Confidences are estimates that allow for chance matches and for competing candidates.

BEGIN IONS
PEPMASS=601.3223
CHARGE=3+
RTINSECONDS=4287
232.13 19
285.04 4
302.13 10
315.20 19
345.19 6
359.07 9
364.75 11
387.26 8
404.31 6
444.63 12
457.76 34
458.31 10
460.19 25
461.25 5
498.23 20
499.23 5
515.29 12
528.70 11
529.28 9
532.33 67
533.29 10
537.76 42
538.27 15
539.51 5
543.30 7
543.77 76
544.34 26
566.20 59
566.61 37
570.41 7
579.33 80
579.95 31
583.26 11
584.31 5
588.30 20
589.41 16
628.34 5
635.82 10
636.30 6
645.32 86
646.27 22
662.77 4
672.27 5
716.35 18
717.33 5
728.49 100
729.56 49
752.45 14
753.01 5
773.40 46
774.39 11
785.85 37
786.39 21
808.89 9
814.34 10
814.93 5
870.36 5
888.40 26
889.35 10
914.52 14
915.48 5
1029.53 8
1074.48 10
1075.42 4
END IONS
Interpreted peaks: y2 = 232.13; b4 2+ = 315.20; y3 = 345.19; y7 2+ = 359.07; b5 2+ = 364.75; y8 2+ = 387.26; b1 = 404.31; y9 2+ = 444.63; b6 2+ = 457.76; y4 = 460.19; b7 2+ = 515.29; y10-H2O 2+ = 528.70; b3 = 532.33; b3 isotope = 533.29; y10 2+ = 537.76; b8 2+ = 543.77; b9 2+ = 579.33; y5 = 588.30; y6-NH3 = 628.34; y12 2+ = 635.82; y6 = 645.32; y6 isotope = 646.27; y7 = 716.35; y7 isotope = 717.33; b5 = 728.49; y8 = 773.40; y8 isotope = 774.39; b13 2+ = 785.85; b14 2+ = 814.34; y9-H2O = 870.36; y9 = 888.40; y9 isotope = 889.35; b6 = 914.52; b6 isotope = 915.48; b7 = 1029.53; y10 = 1074.48; y10 isotope = 1075.42
Peptide: (+304.21)-VGAPVWDGAGQDLGR (99%)
PTMs: a TMTpro tag on the N-terminus
Elemental formula: C73[13C]7H125N21[15N]2O24
Theoretical neutral mass: 1800.9443 Da
Mass error: +0.4 ppm
Intensity explained: 69%
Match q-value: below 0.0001
Protein's organism: Streptomyces formicae
Measured neutral mass: 1800.945 Da
Order not shown by the fragments: G2-A3

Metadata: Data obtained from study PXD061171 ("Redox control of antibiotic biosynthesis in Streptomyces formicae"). Origin (species): Streptomyces formicae. Proteins were proteolysed with trypsin. Tandem mass spectra were obtained on Orbitrap Eclipse by means of CID fragmentation. Fragment m/z values are accurate only to about 0.5.